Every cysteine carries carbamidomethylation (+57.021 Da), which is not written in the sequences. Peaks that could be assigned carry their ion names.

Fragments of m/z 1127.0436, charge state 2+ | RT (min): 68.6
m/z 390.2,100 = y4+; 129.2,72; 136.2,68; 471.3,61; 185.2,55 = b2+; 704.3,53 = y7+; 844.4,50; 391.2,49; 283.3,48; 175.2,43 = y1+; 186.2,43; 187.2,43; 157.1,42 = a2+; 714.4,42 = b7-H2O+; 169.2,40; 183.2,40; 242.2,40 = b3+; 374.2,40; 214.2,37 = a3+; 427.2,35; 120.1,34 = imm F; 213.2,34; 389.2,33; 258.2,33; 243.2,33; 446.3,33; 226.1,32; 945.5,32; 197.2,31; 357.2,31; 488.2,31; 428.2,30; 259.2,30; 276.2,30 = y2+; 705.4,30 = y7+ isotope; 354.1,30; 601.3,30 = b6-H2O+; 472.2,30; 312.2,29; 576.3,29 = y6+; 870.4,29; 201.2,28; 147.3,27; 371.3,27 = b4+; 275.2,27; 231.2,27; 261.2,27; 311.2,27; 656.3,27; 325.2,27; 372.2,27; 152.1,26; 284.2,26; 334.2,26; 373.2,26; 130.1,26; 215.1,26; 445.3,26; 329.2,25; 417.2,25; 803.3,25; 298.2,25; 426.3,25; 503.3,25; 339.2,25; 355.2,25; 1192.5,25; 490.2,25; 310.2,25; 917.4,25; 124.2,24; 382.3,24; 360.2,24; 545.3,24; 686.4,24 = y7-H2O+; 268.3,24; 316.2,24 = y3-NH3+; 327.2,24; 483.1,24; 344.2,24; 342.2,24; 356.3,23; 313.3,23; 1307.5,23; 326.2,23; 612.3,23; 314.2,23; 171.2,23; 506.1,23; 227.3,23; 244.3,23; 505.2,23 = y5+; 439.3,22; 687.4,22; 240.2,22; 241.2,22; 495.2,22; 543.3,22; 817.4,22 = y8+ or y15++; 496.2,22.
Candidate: ALGEFTITLDCDVLQADGGTR picked at isotope +1
Match confidence: doubtful, 25%
Runners-up: ALGEFTITLDCDVLQ[Deamidated]ADGGTR - doubtful, 10%
Deamidation and a 13C precursor both add about 1 Da.

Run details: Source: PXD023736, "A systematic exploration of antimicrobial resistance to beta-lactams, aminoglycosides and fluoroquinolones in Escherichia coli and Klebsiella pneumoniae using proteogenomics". Origin (species): Escherichia coli. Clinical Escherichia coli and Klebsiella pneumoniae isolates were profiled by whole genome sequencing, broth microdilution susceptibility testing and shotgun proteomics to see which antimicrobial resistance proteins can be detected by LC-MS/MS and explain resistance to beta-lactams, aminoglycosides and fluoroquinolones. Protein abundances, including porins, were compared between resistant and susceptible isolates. Overnight Mueller-Hinton II broth cultures pelleted; lysis in deoxycholate buffer with heat and sonication, reduction, alkylation, acetone precipitation, trypsin digestion; nano-LC C18 90-min gradient, Orbitrap Fusion Lumos DDA, HCD with ion trap MS/MS. Experimental condition: material: cell pellet; medium: Mueller-Hinton II broth; time: overnight culture. Cleavage enzyme: trypsin. Spectra were acquired by HCD fragmentation; the instrument was Orbitrap Fusion Lumos. The fragment scans are low resolution (about ±0.5 m/z).